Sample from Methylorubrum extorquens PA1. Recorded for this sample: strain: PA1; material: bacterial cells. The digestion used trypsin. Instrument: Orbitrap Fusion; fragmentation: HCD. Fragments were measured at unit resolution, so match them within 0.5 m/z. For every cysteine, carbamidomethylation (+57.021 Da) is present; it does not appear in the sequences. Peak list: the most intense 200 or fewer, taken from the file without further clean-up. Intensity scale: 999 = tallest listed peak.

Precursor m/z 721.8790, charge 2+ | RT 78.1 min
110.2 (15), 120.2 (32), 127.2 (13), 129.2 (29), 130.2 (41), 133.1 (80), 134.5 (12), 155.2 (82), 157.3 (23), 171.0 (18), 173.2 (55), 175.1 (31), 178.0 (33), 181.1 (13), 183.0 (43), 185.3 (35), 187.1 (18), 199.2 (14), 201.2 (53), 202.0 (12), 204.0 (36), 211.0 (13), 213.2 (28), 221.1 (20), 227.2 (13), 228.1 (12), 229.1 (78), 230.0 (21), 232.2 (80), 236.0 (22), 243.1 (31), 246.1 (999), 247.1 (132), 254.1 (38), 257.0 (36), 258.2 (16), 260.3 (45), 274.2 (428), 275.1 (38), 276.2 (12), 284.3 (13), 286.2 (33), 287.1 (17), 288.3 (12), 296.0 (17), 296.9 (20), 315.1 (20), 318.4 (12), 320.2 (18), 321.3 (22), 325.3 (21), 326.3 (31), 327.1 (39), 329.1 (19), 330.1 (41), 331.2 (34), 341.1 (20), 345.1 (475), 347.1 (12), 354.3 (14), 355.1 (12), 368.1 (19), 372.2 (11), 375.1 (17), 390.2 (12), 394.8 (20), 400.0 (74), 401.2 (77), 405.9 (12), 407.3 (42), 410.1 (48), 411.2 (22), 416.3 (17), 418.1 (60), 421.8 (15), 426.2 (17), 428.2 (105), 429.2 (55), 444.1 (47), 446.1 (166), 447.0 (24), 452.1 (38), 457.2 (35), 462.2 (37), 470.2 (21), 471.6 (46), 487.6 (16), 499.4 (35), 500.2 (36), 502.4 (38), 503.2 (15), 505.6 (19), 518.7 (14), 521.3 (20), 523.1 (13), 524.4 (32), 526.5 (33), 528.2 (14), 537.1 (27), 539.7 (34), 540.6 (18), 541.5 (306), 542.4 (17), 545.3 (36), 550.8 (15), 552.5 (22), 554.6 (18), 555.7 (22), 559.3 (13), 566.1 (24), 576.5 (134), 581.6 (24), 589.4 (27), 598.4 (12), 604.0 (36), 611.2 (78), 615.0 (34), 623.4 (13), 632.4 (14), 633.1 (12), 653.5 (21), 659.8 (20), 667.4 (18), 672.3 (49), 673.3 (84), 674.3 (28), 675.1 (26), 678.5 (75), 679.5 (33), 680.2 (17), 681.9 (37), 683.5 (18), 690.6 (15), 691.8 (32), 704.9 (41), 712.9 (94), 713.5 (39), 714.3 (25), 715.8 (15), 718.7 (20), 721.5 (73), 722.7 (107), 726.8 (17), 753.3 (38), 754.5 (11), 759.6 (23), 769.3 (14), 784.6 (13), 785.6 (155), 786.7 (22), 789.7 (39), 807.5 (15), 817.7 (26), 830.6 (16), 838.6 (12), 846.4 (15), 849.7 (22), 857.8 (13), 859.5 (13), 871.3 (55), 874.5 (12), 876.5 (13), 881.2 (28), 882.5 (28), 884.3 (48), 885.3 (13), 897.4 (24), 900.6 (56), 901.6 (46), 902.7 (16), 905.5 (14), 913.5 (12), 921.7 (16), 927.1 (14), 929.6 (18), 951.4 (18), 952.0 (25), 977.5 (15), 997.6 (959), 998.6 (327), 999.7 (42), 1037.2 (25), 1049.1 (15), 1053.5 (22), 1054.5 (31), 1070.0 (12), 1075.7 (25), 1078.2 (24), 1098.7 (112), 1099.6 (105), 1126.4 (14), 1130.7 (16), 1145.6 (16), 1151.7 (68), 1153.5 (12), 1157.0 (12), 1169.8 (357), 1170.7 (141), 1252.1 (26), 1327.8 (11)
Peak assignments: 175.1 y1; 232.2 y2; 541.5 y5; 785.6 y7; 900.6 y8; 997.6 y9; 1098.7 y10; 1169.8 y11; 274.2 b2; 345.1 b3; 446.1 b4; 882.5 y8-18; 1151.7 y11-18; 576.5 y11-18^2+; 327.1 b3-18; 428.2 b4-18; 753.3 b7-18; 133.1 a1; 246.1 a2; 712.9 prec-18^2+; 447.0 b4 iso1; 542.4 y5 iso1; 754.5 b7-18 iso1; 786.7 y7 iso1; 998.6 y9 iso1; 1170.7 y11 iso1
Best match: CIATPDLMPLVGR
Conf.: confident, 99%
Next best: none
Mods: only the fixed ones
Chemical formula: C62H107N17O18S2
Calculated monoisotopic mass: 1441.7421 Da
Matched intensity: 52%
Bond coverage: 8 of 12
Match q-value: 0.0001
Protein match: Large ribosomal subunit protein uL1 (rplA, A9W8M1)
Taxon: Methylorubrum extorquens
Order taken from the database: C1-I2, L7-M8, P9-V11